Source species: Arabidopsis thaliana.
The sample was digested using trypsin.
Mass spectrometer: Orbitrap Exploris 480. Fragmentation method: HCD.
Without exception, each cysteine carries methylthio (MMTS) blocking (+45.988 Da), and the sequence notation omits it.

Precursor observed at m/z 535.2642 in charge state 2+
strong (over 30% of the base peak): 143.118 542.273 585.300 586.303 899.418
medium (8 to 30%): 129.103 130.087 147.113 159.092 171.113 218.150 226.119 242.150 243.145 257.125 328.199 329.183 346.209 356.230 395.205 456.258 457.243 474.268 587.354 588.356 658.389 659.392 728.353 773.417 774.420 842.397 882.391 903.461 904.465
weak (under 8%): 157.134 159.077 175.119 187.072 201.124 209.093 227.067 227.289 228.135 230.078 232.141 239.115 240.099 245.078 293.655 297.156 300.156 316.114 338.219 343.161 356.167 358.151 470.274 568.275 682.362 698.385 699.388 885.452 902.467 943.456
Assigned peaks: 175.12 y1; 232.14 y2; 395.21 y3; 542.27 y4; 728.35 y5; 842.40 y6; 899.42 y7; 171.11 b2; 228.14 b3; 356.17 y5-NH3^2; 882.39 y7-NH3; 143.12 a2; 358.15 int. GNW; 159.09 imm(W)
Candidates:
* AVGNWFYGR (prob. 0.99)
PTMs: none | Formula: C51H68N14O12 | Monoisotopic mass: 1068.5141 Da | Intensity explained: 41% | Bonds covered: 7 of 8 | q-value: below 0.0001 | Precursor neutral mass: 1068.514 Da | Residues whose order the peaks leave open: A1-V2